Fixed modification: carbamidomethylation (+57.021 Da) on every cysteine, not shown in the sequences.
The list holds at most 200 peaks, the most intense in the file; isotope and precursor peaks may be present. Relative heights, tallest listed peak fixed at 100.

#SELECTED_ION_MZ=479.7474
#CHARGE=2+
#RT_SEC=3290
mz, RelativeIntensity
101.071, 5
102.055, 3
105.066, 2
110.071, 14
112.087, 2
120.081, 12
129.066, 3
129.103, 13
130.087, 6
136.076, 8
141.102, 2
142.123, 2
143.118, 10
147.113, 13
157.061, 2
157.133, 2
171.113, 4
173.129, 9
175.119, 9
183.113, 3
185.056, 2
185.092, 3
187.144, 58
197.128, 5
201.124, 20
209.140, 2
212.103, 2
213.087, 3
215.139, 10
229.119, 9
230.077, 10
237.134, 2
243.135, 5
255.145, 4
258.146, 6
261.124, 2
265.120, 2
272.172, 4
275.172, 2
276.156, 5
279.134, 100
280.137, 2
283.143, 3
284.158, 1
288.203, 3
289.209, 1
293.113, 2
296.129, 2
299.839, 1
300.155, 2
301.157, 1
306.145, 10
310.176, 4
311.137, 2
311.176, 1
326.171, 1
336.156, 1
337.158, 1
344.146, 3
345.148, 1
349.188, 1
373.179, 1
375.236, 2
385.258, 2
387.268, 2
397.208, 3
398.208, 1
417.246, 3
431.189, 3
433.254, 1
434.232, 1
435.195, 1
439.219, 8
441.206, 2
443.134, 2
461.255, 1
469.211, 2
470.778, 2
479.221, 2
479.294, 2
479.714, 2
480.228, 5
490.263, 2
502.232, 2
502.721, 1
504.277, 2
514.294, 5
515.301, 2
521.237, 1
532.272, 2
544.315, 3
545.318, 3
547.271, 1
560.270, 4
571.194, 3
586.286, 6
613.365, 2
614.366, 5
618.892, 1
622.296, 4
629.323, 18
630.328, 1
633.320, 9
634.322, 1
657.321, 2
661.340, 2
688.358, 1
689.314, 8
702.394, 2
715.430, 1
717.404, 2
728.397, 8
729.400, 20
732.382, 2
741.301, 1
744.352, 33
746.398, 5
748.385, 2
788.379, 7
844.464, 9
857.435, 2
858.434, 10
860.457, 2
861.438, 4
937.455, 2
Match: TISAFYEK
Match confidence: 99%
Mods: none; Elemental formula: C45H67N9O14; Bonds covered: 7 of 7; Measured neutral mass: 957.480 Da
Fragment ions:
a(2)	187.144
y(6)	744.352
y(1)-H2O	129.103
y(1)	147.113
imm. F	120.081
SAF internal	306.145
b(2)	215.139
imm. Y	136.076
y(3)	439.219
y(1)-NH3	130.087
y(4)	586.286
y(2)-H2O	258.146
b(2)-H2O	197.128
y(2)	276.156
imm. E	102.055
y(7)	857.435
y(5)	657.321
SAFY internal	469.211
b(3)-H2O	284.158
Likely co-fragmented peptide: VEDVELPR/2 at m/z 478.76, with y(1) 175.119, b(2) 229.119, y(2) 272.172, b(3) 344.146, y(3) 385.258, y(4) 514.294, y(5) 613.365, y(6) 728.397

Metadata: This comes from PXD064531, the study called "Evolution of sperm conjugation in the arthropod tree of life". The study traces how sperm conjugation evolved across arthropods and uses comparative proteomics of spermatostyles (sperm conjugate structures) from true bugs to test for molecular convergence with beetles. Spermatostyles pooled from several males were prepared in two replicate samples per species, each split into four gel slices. Digested with trypsin. Instrument used: Orbitrap Fusion Lumos.